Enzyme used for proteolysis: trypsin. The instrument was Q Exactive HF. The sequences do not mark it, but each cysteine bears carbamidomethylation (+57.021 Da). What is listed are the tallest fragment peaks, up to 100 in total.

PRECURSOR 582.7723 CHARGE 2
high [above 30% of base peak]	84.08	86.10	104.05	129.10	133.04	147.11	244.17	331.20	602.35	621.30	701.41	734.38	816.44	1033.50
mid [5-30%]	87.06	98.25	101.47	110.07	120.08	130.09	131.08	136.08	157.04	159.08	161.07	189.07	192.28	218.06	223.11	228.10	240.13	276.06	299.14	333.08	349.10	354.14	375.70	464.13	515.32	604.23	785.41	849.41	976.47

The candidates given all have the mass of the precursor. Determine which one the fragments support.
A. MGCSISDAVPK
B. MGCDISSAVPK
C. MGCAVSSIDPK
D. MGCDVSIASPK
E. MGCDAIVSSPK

(D)

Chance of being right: 99%
Annotated peaks: 147.11 -> y1; 244.17 -> y2; 331.20 -> y3; 515.32 -> y5; 602.35 -> y6; 701.41 -> y7; 816.44 -> y8; 976.47 -> y9; 1033.50 -> y10; 189.07 -> b2; 349.10 -> b3; 464.13 -> b4; 129.10 -> y1-18; 130.09 -> y1-17; 161.07 -> a2; 131.08 -> internal AS-28; 159.08 -> internal AS; 218.06 -> internal GC; 276.06 -> internal CD; 333.08 -> internal GCD; 84.08 -> imm(K-17); 86.10 -> imm(L/I); 104.05 -> imm(M); 133.04 -> imm(C(cam))